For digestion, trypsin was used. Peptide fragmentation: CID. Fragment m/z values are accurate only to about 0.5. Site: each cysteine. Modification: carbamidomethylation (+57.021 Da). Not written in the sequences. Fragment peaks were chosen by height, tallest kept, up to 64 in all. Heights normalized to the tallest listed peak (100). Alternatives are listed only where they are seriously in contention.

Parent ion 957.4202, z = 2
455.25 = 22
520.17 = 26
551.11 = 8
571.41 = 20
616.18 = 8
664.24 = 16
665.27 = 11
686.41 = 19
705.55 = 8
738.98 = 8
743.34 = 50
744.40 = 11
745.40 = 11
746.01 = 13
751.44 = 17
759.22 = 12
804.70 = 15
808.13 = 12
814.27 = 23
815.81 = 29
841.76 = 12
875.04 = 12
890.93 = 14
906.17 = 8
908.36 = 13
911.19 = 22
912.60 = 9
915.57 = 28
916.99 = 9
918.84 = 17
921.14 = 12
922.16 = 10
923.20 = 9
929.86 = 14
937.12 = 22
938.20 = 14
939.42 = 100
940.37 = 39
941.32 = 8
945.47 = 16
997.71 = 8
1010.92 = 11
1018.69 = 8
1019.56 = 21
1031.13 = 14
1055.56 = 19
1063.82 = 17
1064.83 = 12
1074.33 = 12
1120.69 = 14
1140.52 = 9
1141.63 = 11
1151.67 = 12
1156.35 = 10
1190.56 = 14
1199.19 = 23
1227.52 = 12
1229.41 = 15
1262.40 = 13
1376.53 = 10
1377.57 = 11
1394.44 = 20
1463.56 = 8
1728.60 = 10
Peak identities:
y4 or b5-H2O	520.17
y6	664.24
y8	911.19
y9	1074.33
y11	1262.40
y12	1376.53
b13	1394.44
y13	1463.56
Shortlist:
#1 SSLYSNSTYCSGSPFTR	0.90
Modifications: only the fixed ones; Theoretical neutral mass: 1912.8261 Da; Error: -0.2 ppm; Matched intensity: 12%; Cleavages seen: 7 of 16; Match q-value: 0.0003; Neutral mass: 1912.826 Da; Residues the ladder does not order: S1-Y4, S7-T8, C10-S11, G12-S13, P14-R17